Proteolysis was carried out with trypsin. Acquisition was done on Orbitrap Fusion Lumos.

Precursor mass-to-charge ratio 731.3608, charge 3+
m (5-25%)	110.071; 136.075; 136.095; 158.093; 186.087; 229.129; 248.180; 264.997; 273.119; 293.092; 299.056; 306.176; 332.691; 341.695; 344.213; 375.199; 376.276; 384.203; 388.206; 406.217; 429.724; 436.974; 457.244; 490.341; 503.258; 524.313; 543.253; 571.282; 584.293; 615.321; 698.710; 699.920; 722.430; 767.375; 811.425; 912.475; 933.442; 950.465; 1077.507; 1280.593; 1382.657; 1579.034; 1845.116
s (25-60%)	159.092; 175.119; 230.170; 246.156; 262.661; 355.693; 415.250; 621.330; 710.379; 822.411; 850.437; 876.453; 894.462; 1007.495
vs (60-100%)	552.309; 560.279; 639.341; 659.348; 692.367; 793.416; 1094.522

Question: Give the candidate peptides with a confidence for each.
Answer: {"[TMT6plex]-NAHSATTWSGQYVGGAEAR": "99%"}

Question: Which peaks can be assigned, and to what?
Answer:
110.071 → immonium H
136.075 → immonium Y
158.093 → y1-NH3+
159.092 → immonium W
175.119 → y1+
186.087 → int. GQ
229.129 → y2-NH3+
230.170 → cleaved tag
246.156 → y2+
273.119 → int. SGQ
344.213 → b1+
355.693 → b5++
375.199 → y3+
406.217 → b6++
415.250 → b2+
503.258 → y5+
524.313 → a3+
543.253 → y6-NH3+
552.309 → b3+
560.279 → y6+
584.293 → b9-H2O++
621.330 → b4-H2O+
639.341 → b4+
659.348 → y7+
692.367 → b5-H2O+
710.379 → b5+
767.375 → b12++
793.416 → b6-H2O+
811.425 → b6+
822.411 → y8+
894.462 → b7-H2O+
912.475 → b7+
933.442 → y9-NH3+
950.465 → y9+
1007.495 → y10+
1094.522 → y11+
1280.593 → y12+

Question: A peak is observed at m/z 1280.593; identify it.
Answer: m/z 1280.593: y12+, the last 12 residues (WSGQYVGGAEAR), charge 1+.

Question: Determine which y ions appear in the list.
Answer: y1, y2, y3, y5, y6, y7, y8, y9, y10, y11 and y12.

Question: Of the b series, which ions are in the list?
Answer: b1, b2, b3, b4, b5, b6, b7 and b12.